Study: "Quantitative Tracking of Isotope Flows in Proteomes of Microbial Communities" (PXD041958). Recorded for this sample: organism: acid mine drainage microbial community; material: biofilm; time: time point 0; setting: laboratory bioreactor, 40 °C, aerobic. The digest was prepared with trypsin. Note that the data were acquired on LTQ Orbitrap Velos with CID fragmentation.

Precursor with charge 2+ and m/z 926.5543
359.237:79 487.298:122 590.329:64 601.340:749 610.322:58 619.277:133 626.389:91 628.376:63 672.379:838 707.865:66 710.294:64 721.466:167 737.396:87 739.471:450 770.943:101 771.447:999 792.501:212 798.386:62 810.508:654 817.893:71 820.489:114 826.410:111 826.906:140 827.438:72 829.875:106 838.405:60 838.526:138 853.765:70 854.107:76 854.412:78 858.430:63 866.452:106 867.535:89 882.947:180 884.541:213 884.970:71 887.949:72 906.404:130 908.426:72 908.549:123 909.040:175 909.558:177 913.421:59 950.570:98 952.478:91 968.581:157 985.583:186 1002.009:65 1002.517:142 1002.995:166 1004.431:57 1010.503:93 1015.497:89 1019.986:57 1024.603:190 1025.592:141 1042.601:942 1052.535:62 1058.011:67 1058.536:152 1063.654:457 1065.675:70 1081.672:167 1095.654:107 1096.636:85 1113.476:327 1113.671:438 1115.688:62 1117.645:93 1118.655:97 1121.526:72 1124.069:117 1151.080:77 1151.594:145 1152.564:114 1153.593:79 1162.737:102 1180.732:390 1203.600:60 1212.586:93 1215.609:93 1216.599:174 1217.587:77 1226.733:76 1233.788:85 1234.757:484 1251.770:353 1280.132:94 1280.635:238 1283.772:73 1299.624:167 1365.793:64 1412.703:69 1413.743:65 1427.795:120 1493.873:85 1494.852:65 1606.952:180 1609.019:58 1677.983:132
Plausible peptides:
1. IVVLGSGIAGTIVANQIAR	99%
Mods: none
Theoretical neutral mass: 1851.0942 Da
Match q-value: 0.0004
Precursor neutral mass: 1851.094 Da
Fragment assignments: {"359.237": "y3", "487.298": "y4", "601.340": "y5", "626.389": "b7", "672.379": "y6", "721.466": "b8-H2O", "739.471": "b8", "770.943": "y16 2+", "771.447": "y7", "792.501": "b9-H2O", "810.508": "b9", "820.489": "y17 2+", "867.535": "b10", "884.541": "y8", "950.570": "b11-H2O", "968.581": "b11", "985.583": "y9", "1024.603": "y10-H2O", "1042.601": "y10", "1063.654": "b12-H2O", "1081.672": "b12", "1180.732": "b13", "1226.733": "y12", "1251.770": "b14", "1365.793": "b15", "1427.795": "y15", "1493.873": "b16", "1606.952": "b17", "1677.983": "b18"}